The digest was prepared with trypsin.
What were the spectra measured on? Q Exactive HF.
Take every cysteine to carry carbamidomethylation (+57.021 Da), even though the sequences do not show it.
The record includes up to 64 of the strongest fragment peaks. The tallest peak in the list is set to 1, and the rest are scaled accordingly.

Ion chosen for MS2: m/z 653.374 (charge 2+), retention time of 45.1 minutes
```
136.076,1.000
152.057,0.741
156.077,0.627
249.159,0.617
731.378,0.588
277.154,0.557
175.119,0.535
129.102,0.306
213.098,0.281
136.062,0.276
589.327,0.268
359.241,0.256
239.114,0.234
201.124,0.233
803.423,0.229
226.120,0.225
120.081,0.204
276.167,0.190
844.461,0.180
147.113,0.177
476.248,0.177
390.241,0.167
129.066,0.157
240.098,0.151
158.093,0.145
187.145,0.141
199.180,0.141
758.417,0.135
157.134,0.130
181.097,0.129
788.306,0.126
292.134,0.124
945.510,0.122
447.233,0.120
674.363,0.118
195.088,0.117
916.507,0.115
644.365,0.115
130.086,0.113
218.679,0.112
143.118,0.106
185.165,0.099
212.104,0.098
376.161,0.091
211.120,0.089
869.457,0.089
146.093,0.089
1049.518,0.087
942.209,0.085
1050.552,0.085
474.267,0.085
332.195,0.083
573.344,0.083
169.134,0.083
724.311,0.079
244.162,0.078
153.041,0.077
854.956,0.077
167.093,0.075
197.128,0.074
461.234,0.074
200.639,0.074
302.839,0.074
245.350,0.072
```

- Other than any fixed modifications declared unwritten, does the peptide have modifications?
  No, none.

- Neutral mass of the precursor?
  From (m/z − 1.00728) × 2 we get 1304.733 Da.

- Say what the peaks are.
  147.113 y1 +K
332.195 y3 +NA
461.234 y4 +E
589.327 y5 +K
803.423 y7 +VD
916.507 y8 +I
277.154 b2 +LY
390.241 b3 +L
129.102 y1-H2O
130.086 y1-NH3
201.124 y2-NH3
249.159 a2
644.365 parent-H2O 2+
136.076 immonium Y

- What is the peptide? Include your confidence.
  {"LYLIVDKENAK": 0.99}
Probable co-eluting peptide: ALM[Oxidation]HGDM[Oxidation]PQTIGGGIGQSR/3 at m/z 653.31, with y1 175.119, y4 447.233, y8 731.378, b7 788.306, y9 844.461, y10 945.510